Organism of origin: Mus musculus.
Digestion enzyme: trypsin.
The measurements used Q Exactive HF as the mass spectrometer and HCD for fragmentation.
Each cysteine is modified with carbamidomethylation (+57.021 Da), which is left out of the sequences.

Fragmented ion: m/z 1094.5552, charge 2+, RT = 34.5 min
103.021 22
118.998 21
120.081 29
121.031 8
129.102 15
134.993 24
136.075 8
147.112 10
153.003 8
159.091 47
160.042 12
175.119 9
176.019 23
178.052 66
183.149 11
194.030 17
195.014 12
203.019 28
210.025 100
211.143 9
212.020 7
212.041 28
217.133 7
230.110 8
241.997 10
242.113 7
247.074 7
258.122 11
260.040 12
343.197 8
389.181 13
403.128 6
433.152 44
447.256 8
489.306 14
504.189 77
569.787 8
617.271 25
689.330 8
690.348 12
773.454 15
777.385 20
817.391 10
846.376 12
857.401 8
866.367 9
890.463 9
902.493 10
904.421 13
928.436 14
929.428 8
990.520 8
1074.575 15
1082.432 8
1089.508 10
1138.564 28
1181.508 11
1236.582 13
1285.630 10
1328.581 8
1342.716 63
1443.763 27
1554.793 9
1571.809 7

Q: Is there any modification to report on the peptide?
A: Modifications to report: none.

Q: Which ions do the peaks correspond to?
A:
147.112  y1
489.306  y4
773.454  y7
902.493  y8
1342.716  y12
1443.763  y13
1571.809  y14
247.074  b2
433.152  b3
504.189  b4
617.271  b5
846.376  b7
129.102  y1-H2O
1554.793  y14-NH3
343.197  internal-LQT
159.091  immonium W

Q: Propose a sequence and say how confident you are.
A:
* DMWALQTPTELEGNITQIK: almost certain, 99%